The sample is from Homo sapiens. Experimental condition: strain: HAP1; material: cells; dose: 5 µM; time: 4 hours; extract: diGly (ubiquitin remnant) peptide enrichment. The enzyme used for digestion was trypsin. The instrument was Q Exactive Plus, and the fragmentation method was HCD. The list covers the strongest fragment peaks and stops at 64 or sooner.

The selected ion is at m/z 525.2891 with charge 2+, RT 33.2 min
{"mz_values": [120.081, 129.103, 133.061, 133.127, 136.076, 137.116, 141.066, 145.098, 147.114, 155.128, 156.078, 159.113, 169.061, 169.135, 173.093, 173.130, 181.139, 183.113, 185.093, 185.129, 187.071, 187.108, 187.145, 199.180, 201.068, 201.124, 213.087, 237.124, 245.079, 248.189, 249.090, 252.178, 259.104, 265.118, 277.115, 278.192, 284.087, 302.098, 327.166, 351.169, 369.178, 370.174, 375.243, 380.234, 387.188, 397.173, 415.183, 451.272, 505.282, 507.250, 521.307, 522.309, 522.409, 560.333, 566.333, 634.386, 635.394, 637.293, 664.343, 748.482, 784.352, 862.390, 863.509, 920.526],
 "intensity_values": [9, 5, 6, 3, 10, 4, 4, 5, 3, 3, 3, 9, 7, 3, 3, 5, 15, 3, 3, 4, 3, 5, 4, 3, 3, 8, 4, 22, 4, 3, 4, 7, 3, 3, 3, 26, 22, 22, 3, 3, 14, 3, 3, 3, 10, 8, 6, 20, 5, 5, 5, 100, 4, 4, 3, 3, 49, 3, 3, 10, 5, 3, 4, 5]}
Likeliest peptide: EGDLIAAQAR(+6.02) (99%)
Modified residues: a heavy SILAC label on R10 | Precursor error: +2.7 ppm | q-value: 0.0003 | Source protein: Prelamin-A/C (LMNA, P02545) | Protein's organism: Homo sapiens | Measured neutral mass: 1048.564 Da | Stretches of unproven order: none
Identified fragments:
y(1) 181.139
y(2) 252.178
y(3) 380.234
y(4) 451.272
y(5) 522.309
y(6) 635.394
y(7) 748.482
y(8) 863.509
y(9) 920.526
b(2) 187.071
b(3) 302.098
b(4) 415.183
y(5)-NH3 505.282
b(2)-H2O 169.061
b(3)-H2O 284.087
b(4)-H2O 397.173
a(4) 387.188
int IA 185.129